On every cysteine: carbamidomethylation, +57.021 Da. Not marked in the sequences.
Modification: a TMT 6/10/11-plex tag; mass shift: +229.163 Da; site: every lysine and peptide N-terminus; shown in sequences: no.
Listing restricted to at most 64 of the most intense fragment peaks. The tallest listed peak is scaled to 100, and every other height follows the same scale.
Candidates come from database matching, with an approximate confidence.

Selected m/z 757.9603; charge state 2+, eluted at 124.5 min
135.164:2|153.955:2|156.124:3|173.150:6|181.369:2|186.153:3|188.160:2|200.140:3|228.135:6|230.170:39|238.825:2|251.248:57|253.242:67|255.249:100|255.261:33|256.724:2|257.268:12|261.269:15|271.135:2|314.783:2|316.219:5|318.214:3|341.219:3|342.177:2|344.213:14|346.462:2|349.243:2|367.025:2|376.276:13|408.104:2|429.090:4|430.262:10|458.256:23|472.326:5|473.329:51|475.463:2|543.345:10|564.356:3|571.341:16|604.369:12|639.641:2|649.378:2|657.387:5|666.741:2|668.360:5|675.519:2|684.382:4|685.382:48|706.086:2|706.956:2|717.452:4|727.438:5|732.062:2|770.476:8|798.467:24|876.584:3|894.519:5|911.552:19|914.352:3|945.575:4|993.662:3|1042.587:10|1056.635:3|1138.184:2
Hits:
* NNLNLLMPK | 99%
Modified residues: only the fixed ones
Formula: C62[13C]8H121N15[15N]2O17S
Explained intensity: 46%
Cleavages seen: 8 of 8
Residues whose order the peaks leave open: none
Identified fragments: y1 376.276, y2 473.329, y3 604.369, y4 717.452, b1 344.213, b2 458.256, b3 571.341, b4 685.382, b5 798.467, b6 911.552, b7 1042.587, b4-NH3 668.360, b6-NH3 894.519, a1 316.219, a2 430.262, a3 543.345, a4 657.387, a5 770.476, internal LNL 341.219, internal NLN 342.177, intact tag 230.170

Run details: Derived from Cyprinodon variegatus. Sample details: run type: fraction series; material: liver; sex: male; TMT mix: 5 ethinyl estradiol 100 ng/L pools and 5 solvent control (DMSO) pools; time: 7 days exposure. Digestion: trypsin. The instrument used was LTQ Orbitrap Elite.